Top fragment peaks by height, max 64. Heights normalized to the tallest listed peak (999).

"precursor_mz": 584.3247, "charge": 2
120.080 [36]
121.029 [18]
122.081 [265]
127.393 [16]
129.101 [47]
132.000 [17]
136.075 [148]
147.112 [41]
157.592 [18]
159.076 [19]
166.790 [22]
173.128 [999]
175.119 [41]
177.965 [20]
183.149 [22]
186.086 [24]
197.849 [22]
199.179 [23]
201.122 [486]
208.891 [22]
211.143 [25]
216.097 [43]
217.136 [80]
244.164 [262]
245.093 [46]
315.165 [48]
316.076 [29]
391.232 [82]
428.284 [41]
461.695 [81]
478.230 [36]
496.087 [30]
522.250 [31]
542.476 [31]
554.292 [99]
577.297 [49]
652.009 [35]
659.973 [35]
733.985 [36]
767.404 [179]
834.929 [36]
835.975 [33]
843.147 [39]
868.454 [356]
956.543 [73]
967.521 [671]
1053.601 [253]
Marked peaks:
120.080  imm(F)
129.101  y1-18
136.075  imm(Y)
147.112  y1
173.128  a2
201.122  b2
216.097  internal TN
244.164  y2
315.165  internal VTN
391.232  y3
478.230  internal TNVY
554.292  y4
767.404  y6
868.454  y7
967.521  y8
Shortlist:
- TVVTNVYFPK (confident, 99%)
Modified residues: none
Precursor error: +1.1 ppm
Bond coverage: 7 of 9
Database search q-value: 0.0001
Residues the ladder does not order: T1-V2, N5-V6

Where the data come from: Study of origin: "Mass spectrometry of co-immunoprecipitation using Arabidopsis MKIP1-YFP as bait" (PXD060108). Source organism: Arabidopsis thaliana. enzyme=trypsin. MS instrument: Q Exactive. Fragments with a clear isotope pattern were recalculated as singly charged ions.